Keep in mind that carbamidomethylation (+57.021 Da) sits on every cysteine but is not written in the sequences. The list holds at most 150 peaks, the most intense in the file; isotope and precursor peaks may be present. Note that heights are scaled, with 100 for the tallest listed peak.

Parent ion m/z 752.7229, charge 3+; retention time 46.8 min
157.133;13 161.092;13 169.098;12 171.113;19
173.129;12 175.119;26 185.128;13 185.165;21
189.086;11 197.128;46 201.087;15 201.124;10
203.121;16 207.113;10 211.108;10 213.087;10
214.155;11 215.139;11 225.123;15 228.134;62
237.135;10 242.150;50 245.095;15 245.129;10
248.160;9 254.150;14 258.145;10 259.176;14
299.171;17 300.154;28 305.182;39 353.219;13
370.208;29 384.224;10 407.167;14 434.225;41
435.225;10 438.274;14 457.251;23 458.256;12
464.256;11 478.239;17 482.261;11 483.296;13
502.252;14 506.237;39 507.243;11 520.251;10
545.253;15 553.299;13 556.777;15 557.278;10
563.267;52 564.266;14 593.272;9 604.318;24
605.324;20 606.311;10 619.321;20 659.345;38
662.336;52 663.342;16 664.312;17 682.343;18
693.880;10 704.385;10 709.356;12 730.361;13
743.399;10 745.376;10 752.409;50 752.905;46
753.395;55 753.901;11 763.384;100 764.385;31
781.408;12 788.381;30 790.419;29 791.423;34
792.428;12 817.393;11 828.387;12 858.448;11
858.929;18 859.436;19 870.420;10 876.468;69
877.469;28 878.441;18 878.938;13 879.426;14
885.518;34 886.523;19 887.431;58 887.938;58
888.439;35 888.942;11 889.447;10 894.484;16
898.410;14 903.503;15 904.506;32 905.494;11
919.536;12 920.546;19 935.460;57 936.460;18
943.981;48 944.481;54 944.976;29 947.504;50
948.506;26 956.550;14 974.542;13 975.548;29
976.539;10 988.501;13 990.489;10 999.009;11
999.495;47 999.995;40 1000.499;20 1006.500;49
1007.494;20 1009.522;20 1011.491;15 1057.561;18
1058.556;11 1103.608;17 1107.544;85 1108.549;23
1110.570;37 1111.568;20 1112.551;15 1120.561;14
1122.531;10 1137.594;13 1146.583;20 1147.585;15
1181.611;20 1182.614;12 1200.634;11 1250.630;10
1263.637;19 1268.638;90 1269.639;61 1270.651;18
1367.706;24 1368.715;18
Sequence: AAVQLGPDHVSAYALTVEEGTK - 0.99
PTMs: none
Elemental formula: C99H158N26O34
Precursor mass error: +1.5 ppm
Matched intensity: 51%
Backbone bonds with an ion: 16 of 21
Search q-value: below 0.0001
Source protein: Heme chaperone HemW (FRAAL2005, Q0RP79)
Protein positions: 214-235
Neutral mass: 2255.147 Da
Order taken from the database: A1-V3, P7-H9, T21-K22
Labelled peaks: 248.160: y(2), 305.182: y(3), 434.225: y(4), 563.267: y(5), 662.336: y(6), 763.384: y(7), 876.468: y(8), 947.504: y(9), 1110.570: y(10), 1181.611: y(11), 1268.638: y(12), 1367.706: y(13), 858.929: y(16)(2+), 887.431: y(17)(2+), 943.981: y(18)(2+), 242.150: b(3), 370.208: b(4), 483.296: b(5), 1146.583: b(12), 545.253: y(5)-18, 745.376: y(7)-18, 1250.630: y(12)-18, 935.460: y(18)-17(2+), 999.009: y(19)-18(2+), 999.495: y(19)-17(2+), 214.155: a(3), 157.133: internal AL-28, 171.113: internal AV, 173.129: internal TV-28, 185.128: internal AL, 197.128: internal LT-18, 201.124: internal TV, 213.087: internal PD, 215.139: internal LT, 228.134: internal VQ, 237.135: internal HV, 258.145: internal VSA, 299.171: internal AVQ, 407.167: internal GPDH, 435.225: y(4)+i, 564.266: y(5)+i, 663.342: y(6)+i, 764.385: y(7)+i, 859.436: y(16)(2+)+i, 877.469: y(8)+i, 887.938: y(17)(2+)+i, 888.439: y(17)(2+)+2i, 888.942: y(17)(2+)+3i, 944.481: y(18)(2+)+i, 944.976: y(18)(2+)+2i, 948.506: y(9)+i, 999.995: y(19)-17(2+)+i, 1000.499: y(19)-17(2+)+2i, 1111.568: y(10)+i, 1147.585: b(12)+i, 1182.614: y(11)+i, 1269.639: y(12)+i, 1270.651: y(12)+2i, 1368.715: y(13)+i
Probably mixed in: ELGVTAFEGAEVQR (2+, m/z 753.38): 175.119: y(1), 300.154: b(3), 659.345: y(6), 1006.500: y(9), 1107.544: y(10), 1263.637: y(12)

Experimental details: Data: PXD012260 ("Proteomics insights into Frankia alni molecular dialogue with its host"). Species sampled: Frankia alni ACN14a. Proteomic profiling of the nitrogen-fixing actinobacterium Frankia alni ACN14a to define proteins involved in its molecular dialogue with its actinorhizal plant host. Sample conditions: strain: ACN14a. Enzymatic digestion was performed using trypsin. The instrument used was Q Exactive.